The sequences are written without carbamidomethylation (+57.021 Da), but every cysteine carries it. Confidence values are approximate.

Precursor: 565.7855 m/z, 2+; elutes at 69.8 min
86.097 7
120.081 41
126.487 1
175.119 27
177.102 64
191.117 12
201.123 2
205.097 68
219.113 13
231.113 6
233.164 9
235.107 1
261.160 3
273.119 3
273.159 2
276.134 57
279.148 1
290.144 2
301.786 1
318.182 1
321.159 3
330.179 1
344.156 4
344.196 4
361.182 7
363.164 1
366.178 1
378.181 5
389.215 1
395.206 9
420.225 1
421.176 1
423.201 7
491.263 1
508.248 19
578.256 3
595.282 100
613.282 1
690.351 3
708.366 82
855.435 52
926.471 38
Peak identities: y1 +R = 175.119 | y2 +D = 290.144 | y3 +A = 361.182 | y4 +F = 508.248 | y5 +S = 595.282 | y6 +I = 708.366 | y7 +F = 855.435 | y8 +A = 926.471 | b2 +GF = 205.097 | b3 +A = 276.134 | b4 +F = 423.201 | y2-NH3 = 273.119 | y3-NH3 = 344.156 | y5-NH3 = 578.256 | y6-H2O = 690.351 | a2 = 177.102 | a4 = 395.206 | internal-FA-CO = 191.117 | internal-IS = 201.123 | internal-FA = 219.113 | internal-FI-CO = 233.164 | internal-SF = 235.107 | internal-FI = 261.160 | internal-FAF = 366.178 | imm(L/I) = 86.097 | imm(F) = 120.081
Suggested sequence: GFAFISFADR
Confidence: 99%
Elemental formula: C54H75N13O14
Theoretical neutral mass: 1129.5556 Da
Matched intensity: 95%
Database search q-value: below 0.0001
Source protein: Eukaryotic translation initiation factor 3 subunit G (TIF35, A0A8S8ZI07)
Location: 259-268
Precursor neutral mass: 1129.556 Da

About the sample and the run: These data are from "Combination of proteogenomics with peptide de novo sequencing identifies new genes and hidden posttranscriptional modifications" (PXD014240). Taxon: Sordaria macrospora. Sample details: strain: R19027 (wild type); genotype: wild type; genome: PRJNA391581; material: mycelium; time: 7 days; medium: BMM liquid medium; method: trypsin digestion, pH 8. The digesting enzyme was trypsin.